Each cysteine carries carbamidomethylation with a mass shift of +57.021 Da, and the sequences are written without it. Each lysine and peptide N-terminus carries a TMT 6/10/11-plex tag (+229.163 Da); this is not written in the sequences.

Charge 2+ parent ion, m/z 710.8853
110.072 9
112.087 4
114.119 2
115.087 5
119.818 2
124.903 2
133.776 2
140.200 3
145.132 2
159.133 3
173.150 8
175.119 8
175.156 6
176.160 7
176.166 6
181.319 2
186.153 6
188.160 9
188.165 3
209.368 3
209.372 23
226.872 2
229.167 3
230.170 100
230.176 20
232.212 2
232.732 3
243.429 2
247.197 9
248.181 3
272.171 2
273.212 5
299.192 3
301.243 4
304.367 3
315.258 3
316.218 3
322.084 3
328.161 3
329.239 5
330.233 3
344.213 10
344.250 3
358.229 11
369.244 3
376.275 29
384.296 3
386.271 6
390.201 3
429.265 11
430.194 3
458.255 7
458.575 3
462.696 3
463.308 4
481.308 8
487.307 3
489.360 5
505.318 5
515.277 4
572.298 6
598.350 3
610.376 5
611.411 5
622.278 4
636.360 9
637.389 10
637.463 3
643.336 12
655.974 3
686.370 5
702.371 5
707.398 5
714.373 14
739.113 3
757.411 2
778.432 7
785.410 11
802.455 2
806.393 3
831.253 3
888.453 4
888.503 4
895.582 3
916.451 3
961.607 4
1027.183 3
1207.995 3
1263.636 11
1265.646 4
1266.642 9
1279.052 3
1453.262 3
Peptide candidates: {"NNGGAAAMEK": "confident"}
Modifications: only the fixed ones
Error: +1.0 ppm
Backbone bonds with an ion: 9 of 9
Observed mass: 1419.756 Da
Assigned peaks: {"y(1)": 376.275, "y(2)": 505.318, "y(3)": 636.360, "y(4)": 707.398, "y(5)": 778.432, "b(1)": 344.213, "b(2)": 458.255, "b(3)": 515.277, "b(4)": 572.298, "b(5)": 643.336, "b(6)": 714.373, "b(7)": 785.410, "b(8)": 916.451, "y(2)-H2O": 487.307, "a(1)": 316.218, "a(7)": 757.411, "a(8)": 888.453, "prec-NH3++": 702.371, "whole tag": 230.170}

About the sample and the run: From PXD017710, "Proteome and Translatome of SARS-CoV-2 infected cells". Origin (species): Homo sapiens. Recorded for this sample: run type: fraction series; material: cells; fraction: 3. Protease for the digest: trypsin. MS/MS on Q Exactive HF, fragmentation by HCD.